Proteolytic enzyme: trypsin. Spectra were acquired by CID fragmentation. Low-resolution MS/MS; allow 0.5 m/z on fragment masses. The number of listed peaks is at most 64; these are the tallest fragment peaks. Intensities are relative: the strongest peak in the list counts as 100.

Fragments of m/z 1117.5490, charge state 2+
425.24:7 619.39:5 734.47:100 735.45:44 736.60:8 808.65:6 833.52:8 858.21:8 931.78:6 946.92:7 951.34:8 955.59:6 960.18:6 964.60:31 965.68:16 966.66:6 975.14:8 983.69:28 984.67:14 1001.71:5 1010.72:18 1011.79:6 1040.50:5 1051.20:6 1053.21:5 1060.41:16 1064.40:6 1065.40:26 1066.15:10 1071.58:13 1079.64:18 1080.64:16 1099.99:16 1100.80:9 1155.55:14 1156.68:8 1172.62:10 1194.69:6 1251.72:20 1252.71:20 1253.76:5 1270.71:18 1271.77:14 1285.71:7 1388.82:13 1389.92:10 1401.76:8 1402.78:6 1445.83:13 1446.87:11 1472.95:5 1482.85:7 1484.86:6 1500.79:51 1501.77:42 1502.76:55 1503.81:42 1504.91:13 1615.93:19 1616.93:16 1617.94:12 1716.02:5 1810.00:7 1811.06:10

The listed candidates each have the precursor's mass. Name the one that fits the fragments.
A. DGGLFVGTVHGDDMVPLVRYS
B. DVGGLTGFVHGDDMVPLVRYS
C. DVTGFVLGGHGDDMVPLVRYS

Answer: C

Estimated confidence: 0.99
Peak identities:
734.47  y6
1502.76  y14
1500.79  b15
735.45  y6 M+1
1501.77  b15 M+1
1503.81  y14 M+1
964.60  y8
983.69  b10
1065.40  b20++
1251.72  y11
1252.71  y11 M+1
1615.93  y15
1010.72  y19++
1270.71  b13
1079.64  y9
1060.41  y20++
965.68  y8 M+1
1080.64  y9 M+1
1616.93  y15 M+1
984.67  b10 M+1
1271.77  b13 M+1
1155.55  b12
1445.83  y13
1388.82  y12
1446.87  y13 M+1
1389.92  y12 M+1
1811.06  b18 M+1
833.52  y7
1156.68  b12 M+1
1401.76  b14
858.21  y16++
1810.00  b18
1482.85  b15-H2O
425.24  y3
960.18  y18++
1484.86  y14-H2O
808.65  y15++
1051.20  y20-H2O++
1194.69  y10
955.59  a10
931.78  y17++
1402.78  b14 M+1
619.39  b6
1040.50  b11
1001.71  y19-H2O++